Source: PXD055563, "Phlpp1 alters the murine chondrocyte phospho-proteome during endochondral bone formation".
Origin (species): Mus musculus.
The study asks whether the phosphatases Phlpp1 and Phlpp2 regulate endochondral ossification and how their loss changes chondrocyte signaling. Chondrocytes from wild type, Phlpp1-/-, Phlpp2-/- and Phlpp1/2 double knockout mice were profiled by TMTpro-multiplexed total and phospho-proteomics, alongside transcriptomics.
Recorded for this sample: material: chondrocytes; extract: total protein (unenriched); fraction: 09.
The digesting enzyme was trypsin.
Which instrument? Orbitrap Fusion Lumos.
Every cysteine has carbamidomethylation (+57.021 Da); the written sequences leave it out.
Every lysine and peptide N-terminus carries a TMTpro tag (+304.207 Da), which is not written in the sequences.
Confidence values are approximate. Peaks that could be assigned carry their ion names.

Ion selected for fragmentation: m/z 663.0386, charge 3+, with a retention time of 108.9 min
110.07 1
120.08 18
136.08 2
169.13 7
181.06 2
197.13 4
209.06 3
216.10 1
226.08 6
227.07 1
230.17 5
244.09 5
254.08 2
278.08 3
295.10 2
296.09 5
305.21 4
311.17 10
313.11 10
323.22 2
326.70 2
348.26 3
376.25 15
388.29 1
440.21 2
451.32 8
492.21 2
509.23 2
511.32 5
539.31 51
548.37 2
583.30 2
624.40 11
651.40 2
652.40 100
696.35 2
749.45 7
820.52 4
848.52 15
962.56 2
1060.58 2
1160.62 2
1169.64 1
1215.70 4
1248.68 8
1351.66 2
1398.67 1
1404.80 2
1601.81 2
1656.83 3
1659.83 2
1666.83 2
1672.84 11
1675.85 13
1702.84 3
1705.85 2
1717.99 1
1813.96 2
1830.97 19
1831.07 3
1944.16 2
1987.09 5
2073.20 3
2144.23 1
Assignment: unknown